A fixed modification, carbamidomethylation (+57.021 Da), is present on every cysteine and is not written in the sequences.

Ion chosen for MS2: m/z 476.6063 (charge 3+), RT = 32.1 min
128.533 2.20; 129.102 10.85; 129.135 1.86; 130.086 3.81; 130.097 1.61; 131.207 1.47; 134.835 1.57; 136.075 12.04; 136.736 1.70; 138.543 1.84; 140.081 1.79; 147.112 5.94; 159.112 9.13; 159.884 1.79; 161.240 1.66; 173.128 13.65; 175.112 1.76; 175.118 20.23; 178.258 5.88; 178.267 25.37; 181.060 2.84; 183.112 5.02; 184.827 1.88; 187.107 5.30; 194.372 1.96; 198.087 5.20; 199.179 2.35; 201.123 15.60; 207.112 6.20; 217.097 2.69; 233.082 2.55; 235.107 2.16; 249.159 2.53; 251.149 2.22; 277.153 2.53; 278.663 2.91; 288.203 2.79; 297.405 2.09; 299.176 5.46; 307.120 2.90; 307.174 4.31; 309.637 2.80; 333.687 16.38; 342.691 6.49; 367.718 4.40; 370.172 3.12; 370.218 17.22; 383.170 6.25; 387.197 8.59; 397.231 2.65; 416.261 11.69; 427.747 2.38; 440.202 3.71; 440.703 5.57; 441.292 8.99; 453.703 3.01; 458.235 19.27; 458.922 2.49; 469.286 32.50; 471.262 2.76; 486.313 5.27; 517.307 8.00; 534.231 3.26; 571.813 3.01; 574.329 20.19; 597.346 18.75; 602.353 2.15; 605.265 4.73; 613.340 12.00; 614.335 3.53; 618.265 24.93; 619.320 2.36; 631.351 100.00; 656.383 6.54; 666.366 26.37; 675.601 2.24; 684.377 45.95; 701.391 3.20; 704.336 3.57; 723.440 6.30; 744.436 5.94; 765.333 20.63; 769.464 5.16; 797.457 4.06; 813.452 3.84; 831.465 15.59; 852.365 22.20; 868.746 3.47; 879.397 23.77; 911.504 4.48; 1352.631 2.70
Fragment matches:
* 175.118 = y1 +R
* 288.203 = y2 +L
* 416.261 = y4 +GA
* 517.307 = y5 +T
* 574.329 = y6 +G
* 631.351 = y7 +G
* 744.436 = y8 +L
* 831.465 = y9 +S
* 370.218 = b4
* 469.286 = b5 +V
* 597.346 = b6 +Q
* 299.176 = b6 2+
* 684.377 = b7 +S
* 342.691 = b7 2+
* 797.457 = b8 +L
* 427.747 = b9 2+ +G
* 911.504 = b10 +G
* 278.663 = y6-H2O 2+
* 613.340 = y7-H2O
* 307.174 = y7-H2O 2+
* 813.452 = y9-H2O
* 471.262 = y10-H2O 2+
* 666.366 = b7-H2O
* 333.687 = b7-H2O 2+
* 441.292 = a5
* 656.383 = a7
* 769.464 = a8
* 173.128 = internal-SL-CO
* 183.112 = internal-SL-H2O
* 201.123 = internal-SL
Potential peptides:
#1 RVGGVQSLGGTGALR	0.99
PTMs: none; Monoisotopic mass: 1426.8005 Da; Precursor error: -2.4 ppm; Bonds covered: 10 of 14; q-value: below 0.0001; Order not fixed by the main ion series: R1-G4, G12-A13
Probably co-isolated: VSFCAPDR (2+, m/z 476.22): b2 187.107, y3 387.197, y4 458.235, y5 618.265, y6 765.333, y7 852.365

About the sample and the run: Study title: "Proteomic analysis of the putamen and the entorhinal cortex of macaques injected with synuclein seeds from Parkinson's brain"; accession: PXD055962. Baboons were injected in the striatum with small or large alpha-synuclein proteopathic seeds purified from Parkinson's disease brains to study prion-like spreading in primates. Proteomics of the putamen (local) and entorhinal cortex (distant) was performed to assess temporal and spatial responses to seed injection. Experimental condition: organism: Papio (baboon). Proteolytic enzyme: trypsin. MS2 spectra: HCD, acquired on Orbitrap Fusion Lumos.